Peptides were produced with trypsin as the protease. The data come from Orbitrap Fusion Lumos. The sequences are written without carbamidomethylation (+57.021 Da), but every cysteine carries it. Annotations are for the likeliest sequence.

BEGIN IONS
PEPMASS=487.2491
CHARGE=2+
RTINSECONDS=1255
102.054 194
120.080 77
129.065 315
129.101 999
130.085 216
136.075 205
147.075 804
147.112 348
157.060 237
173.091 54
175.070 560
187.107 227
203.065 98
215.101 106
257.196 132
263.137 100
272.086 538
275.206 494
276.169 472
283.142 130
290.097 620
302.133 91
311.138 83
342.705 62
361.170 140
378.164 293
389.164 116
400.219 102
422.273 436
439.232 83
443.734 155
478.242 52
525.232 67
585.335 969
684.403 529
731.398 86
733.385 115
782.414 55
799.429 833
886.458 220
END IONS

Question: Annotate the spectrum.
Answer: 147.112 y1 +K, 275.206 y2 +K, 422.273 y3 +F, 585.335 y4 +Y, 684.403 y5 +V, 342.705 y5++, 799.429 y6 +D, 400.219 y6++, 886.458 y7 +S, 443.734 y7++, 175.070 b2 +SS, 290.097 b3 +D, 389.164 b4 +V, 129.101 y1-H2O, 130.085 y1-NH3, 257.196 y2-H2O, 157.060 b2-H2O, 272.086 b3-H2O, 147.075 a2, 361.170 a4, 478.242 p-H2O++, 187.107 internal DV-CO, 203.065 internal SD, 215.101 internal DV, 263.137 internal VY, 276.169 internal FK, 283.142 internal YF-CO, 302.133 internal SDV, 311.138 internal YF, 378.164 internal DVY, 439.232 internal YFK, 525.232 internal DVYF, 120.080 immonium F, 136.075 immonium Y

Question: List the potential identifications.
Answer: SSDVYFKK 99%